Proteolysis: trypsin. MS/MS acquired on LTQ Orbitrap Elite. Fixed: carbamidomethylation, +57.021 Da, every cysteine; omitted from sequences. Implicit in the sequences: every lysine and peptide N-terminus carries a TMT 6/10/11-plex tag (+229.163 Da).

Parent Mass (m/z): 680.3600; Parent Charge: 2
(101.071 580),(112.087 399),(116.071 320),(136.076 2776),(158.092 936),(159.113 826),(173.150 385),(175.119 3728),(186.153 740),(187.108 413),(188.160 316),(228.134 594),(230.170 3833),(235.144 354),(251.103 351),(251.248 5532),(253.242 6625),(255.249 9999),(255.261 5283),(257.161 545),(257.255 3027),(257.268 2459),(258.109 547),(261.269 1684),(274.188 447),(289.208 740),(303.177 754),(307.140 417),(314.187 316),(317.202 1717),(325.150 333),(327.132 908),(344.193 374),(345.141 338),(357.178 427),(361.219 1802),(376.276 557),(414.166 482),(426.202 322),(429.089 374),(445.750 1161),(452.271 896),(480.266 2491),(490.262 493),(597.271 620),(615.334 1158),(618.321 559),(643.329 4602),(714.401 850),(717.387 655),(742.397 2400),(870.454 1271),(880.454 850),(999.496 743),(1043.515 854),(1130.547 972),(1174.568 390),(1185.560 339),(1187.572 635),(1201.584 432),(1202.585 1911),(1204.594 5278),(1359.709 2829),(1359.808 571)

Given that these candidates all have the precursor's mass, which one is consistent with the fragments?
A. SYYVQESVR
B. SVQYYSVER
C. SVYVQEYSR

Candidate A. How many b and y ions does each candidate match? 14 for A, 5 for B and 3 for C.

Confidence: secure
Assignments: Q immonium at 101.07, R-NH3 immonium at 112.09, Y immonium at 136.08, y1-NH3 at 158.09, y1 at 175.12, whole tag at 230.17, y2-NH3 at 257.16, y2 at 274.19, a1 at 289.21, b1 at 317.20, internal QES-H2O at 327.13, y3-NH3 at 344.19, internal QES at 345.14, internal VQE at 357.18, y3 at 361.22, internal YYV at 426.20, a2 at 452.27, b2 at 480.27, y4 at 490.26, a3 at 615.33, y5 at 618.32, b3 at 643.33, a4 at 714.40, y6 at 717.39, b4 at 742.40, b5 at 870.45, y7 at 880.45, b6 at 999.50, y8 at 1043.52, precursor at 1359.71